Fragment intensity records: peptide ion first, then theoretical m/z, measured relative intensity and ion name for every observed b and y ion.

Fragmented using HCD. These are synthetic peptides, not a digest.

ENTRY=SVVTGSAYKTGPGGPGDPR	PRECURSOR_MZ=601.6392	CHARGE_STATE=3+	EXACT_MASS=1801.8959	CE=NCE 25
mass	Rel. Int.	label
272.172	1000	y(2)
759.371	659	y(16)++
708.847	525	y(15)++
708.859	525	b(16)++
187.108	439	b(2)
808.905	373	y(17)++
809.390	343	y(9)
286.176	169	b(3)
680.336	144	y(14)++
636.820	102	y(13)++
387.224	83	b(4)
175.119	69	y(1)
752.369	55	y(8)
766.373	53	b(17)++
376.688	45	y(8)++
910.438	39	y(10)
541.273	37	y(5)
655.316	37	y(7)
598.294	30	y(6)
444.245	20	b(5)
271.140	15	y(5)++

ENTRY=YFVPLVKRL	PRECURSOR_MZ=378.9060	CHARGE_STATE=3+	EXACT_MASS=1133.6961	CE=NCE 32
mass	Rel. Int.	label
363.255	1000	y(6)++
725.503	921	y(6)
515.366	680	y(4)
628.450	510	y(5)
416.298	196	y(3)
132.102	132	y(1)
311.139	67	b(2)
288.203	64	y(2)
314.729	61	y(5)++
412.789	36	y(7)++
424.257	22	b(7)++
410.207	14	b(3)

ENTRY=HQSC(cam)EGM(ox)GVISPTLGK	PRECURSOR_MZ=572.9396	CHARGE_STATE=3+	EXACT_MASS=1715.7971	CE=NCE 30
mass	Rel. Int.	label
715.435	1000	y(7)
602.351	545	y(6)
699.252	485	b(6)
515.319	419	y(5)
903.308	409	b(8)
871.525	311	y(9)
846.287	187	b(7)
423.647	183	b(7)++
1002.377	144	b(9)
350.129	140	b(6)++
452.158	129	b(8)++
642.230	115	b(5)
204.134	95	y(2)
317.218	90	y(3)
513.187	88	b(4)
266.125	83	b(2)
321.619	82	b(5)++
814.503	54	y(8)
258.163	50	y(5)++
353.157	37	b(3)
418.266	35	y(4)
147.113	31	y(1)
501.692	19	b(9)++
358.221	11	y(7)++

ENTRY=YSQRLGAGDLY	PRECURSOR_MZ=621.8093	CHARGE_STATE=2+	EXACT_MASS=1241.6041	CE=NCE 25
mass	Rel. Int.	label
948.453	1000	b(9)
474.730	667	b(9)++
1061.537	503	b(10)
182.081	413	y(1)
531.272	310	b(10)++
295.165	229	y(2)
776.405	157	b(7)
648.346	140	b(5)
535.262	115	b(4)
992.516	111	y(9)
1079.548	100	y(10)
705.368	95	b(6)
833.426	84	b(8)
251.103	83	b(2)
864.457	74	y(8)
595.272	52	y(6)
708.356	44	y(7)
496.762	26	y(9)++
540.278	24	y(10)++
467.214	22	y(4)
538.251	18	y(5)
388.706	16	b(7)++
410.192	11	y(3)
417.217	5	b(8)++
379.161	5	b(3)

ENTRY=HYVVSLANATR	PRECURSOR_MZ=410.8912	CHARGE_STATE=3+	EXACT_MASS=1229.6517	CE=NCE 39
mass	Rel. Int.	label
301.130	1000	b(2)
461.247	627	y(4)
400.198	459	b(3)
175.119	457	y(1)
532.284	452	y(5)
347.204	278	y(3)
276.167	165	y(2)
499.266	155	b(4)
586.298	113	b(5)
645.368	43	y(6)
732.400	22	y(7)
699.382	16	b(6)
293.653	12	b(5)++
770.420	5	b(7)
231.127	3	y(4)++

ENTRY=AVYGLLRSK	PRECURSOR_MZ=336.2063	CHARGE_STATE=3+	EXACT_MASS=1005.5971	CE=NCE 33
mass	Rel. Int.	label
673.436	1000	y(6)
503.330	400	y(4)
616.414	218	y(5)
171.113	129	b(2)
390.246	103	y(3)
337.221	86	y(6)++
836.499	57	y(7)
308.711	51	y(5)++
418.753	47	y(7)++
234.145	46	y(2)
147.113	28	y(1)
334.176	20	b(3)
252.169	11	y(4)++
468.287	10	y(8)++
387.237	4	b(7)++

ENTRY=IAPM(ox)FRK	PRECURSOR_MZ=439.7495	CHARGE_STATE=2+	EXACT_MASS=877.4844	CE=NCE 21
mass	Rel. Int.	label
347.689	1000	y(5)++
694.370	236	y(5)
185.128	126	b(2)
383.207	116	y(6)++
765.408	14	y(6)
450.282	7	y(3)
597.318	7	y(4)
147.113	4	y(1)
732.386	3	b(6)
366.697	2	b(6)++
299.163	1	y(4)++
303.214	1	y(2)
429.217	1	b(4)
282.181	1	b(3)

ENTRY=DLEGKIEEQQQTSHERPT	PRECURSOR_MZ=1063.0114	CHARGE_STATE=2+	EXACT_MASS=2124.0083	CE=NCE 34
mass	Rel. Int.	label
229.118	1000	b(2)
656.361	938	b(6)
955.459	792	y(8)
373.219	730	y(3)
827.401	658	y(7)
726.353	616	y(6)
639.321	615	y(5)
884.435	590	y(15)++
358.161	582	b(3)
502.262	497	y(4)
1083.518	448	y(9)
1211.576	433	y(10)
415.182	427	b(4)
543.277	416	b(5)
1340.619	387	y(11)
785.404	348	b(7)
1469.661	317	y(12)
954.956	271	b(16)++
948.956	226	y(16)++
855.924	222	y(14)++
1005.498	214	y(17)++
217.118	155	y(2)
914.447	149	b(8)
791.876	126	y(13)++
1042.505	113	b(9)
735.334	89	y(12)++
1582.746	77	y(13)
876.905	44	b(15)++
1170.564	41	b(10)
1298.622	34	b(11)
1003.482	32	b(17)++
670.813	16	y(11)++
606.292	13	y(10)++

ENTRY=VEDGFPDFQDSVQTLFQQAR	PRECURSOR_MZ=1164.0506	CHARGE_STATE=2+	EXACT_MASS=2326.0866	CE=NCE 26
mass	Rel. Int.	label
890.437	1000	y(15)++
649.342	343	y(5)
991.532	245	y(8)
502.273	207	y(4)
548.235	197	b(5)
863.473	187	y(7)
1292.659	158	y(11)
992.482	135	y(17)++
374.215	133	y(3)
1177.632	124	y(10)
1779.866	121	y(15)
762.426	114	y(6)
246.156	94	y(2)
1420.718	92	y(12)
175.119	88	y(1)
963.971	84	y(16)++
1049.995	76	y(18)++
1090.600	62	y(9)
907.383	56	b(8)
1035.442	52	b(9)
1567.786	48	y(13)
401.167	47	b(4)
1150.469	37	b(10)
760.315	36	b(7)
1336.569	36	b(12)
229.118	28	b(2)
344.145	27	b(3)
1114.516	15	y(19)++
1464.628	14	b(13)
1682.813	13	y(14)
645.288	12	b(6)

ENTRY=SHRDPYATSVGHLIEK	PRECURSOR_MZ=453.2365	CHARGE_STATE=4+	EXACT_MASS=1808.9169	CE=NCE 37
mass	Rel. Int.	label
248.617	1000	b(4)++
496.226	673	b(4)
147.113	337	y(1)
696.404	332	y(6)
297.143	299	b(5)++
414.193	272	b(7)++
225.098	268	b(2)
502.324	256	y(4)
276.155	250	y(2)
389.239	213	y(3)
378.675	205	b(6)++
381.199	203	b(3)
464.717	201	b(8)++
191.103	201	b(3)++
593.279	191	b(5)
756.342	151	b(6)
508.233	131	b(9)++
882.504	125	y(8)
320.195	120	y(5)++
827.379	117	b(7)
586.278	106	b(11)++
348.706	93	y(6)++
1171.549	86	b(11)
795.472	86	y(7)
639.382	84	y(5)
441.756	60	y(8)++
398.240	55	y(7)++
654.808	44	b(12)++
1015.459	43	b(9)
983.552	39	y(9)
436.874	36	b(12)+++
492.280	35	y(9)++
793.420	24	y(14)++
1054.589	24	y(10)
928.427	22	b(8)
391.188	19	b(11)+++
527.798	13	y(10)++
1114.528	13	b(10)
529.283	13	y(14)+++
557.767	10	b(10)++
1217.652	9	y(11)

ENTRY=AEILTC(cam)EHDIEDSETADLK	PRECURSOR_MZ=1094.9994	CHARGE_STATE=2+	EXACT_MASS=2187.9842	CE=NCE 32
mass	Rel. Int.	label
260.197	1000	y(2)
314.171	718	b(3)
201.087	597	b(2)
147.113	435	y(1)
1235.564	312	y(11)
1069.462	308	b(9)
375.224	276	y(3)
878.410	270	y(8)
881.875	268	y(15)++
954.435	207	b(8)
1762.744	200	y(15)
1426.615	197	b(12)
763.383	190	y(7)
1929.802	189	b(17)
446.261	177	y(4)
427.255	167	b(4)
1311.589	165	b(11)
1661.696	165	y(14)